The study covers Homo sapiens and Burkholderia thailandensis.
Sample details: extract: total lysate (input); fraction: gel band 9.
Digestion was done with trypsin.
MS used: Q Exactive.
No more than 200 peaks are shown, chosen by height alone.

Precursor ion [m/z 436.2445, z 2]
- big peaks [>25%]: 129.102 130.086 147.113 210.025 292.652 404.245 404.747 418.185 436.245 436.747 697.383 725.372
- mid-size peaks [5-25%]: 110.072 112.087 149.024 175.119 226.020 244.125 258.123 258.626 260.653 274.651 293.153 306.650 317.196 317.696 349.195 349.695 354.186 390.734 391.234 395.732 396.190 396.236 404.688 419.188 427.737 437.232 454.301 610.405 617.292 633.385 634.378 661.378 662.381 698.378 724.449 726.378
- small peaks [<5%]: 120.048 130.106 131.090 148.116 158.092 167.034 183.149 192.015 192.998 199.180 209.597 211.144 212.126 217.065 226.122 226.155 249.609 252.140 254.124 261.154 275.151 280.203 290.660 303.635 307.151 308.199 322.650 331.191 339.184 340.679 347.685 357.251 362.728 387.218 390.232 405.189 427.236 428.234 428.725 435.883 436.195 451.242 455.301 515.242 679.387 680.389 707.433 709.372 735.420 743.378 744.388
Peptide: M[+15.9949]NRPPIK, 99%
PTMs: oxidation on M1
Calculated monoisotopic mass: 870.4746 Da
Share of listed intensity explained: 62%
Backbone bonds with an ion: 6 of 6
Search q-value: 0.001
Protein: Phenylalanine--tRNA ligase alpha subunit (pheS, Q2SVE2)
Location: 185-191
Protein's organism: Burkholderia thailandensis
Residues the ladder does not order: none
Labelled peaks: 147.113 (y1 +K) | 357.251 (y3 +PI) | 454.301 (y4 +P) | 610.405 (y5 +R) | 724.449 (y6 +N) | 362.728 (y6++) | 418.185 (b3 +M[+15.9949]NR) | 515.242 (b4 +P) | 258.123 (b4++) | 306.650 (b5++ +P) | 725.372 (b6 +I) | 129.102 (y1-H2O) | 130.086 (y1-NH3) | 451.242 (b4-CH4SO) | 249.609 (b4-NH3++) | 661.378 (b6-CH4SO) | 354.186 (b6-H2O++) | 120.048 (a1) | 697.383 (a6) | 404.245 (precursor-CH4SO++) | 427.236 (precursor-H2O++) | 427.737 (precursor-NH3++) | 436.245 (precursor++) | 308.199 (internal PPI) | 112.087 (imm. R-NH3) | 130.106 (y1-H2O isotope) | 131.090 (y1-NH3 isotope) | 148.116 (y1 isotope) | 258.626 (b4++ isotope) | 307.151 (b5++ isotope) | 404.747 (precursor-CH4SO++ isotope) | 419.188 (b3 isotope) | 436.747 (precursor++ isotope) | 455.301 (y4 isotope) | 662.381 (b6-CH4SO isotope) | 726.378 (b6 isotope)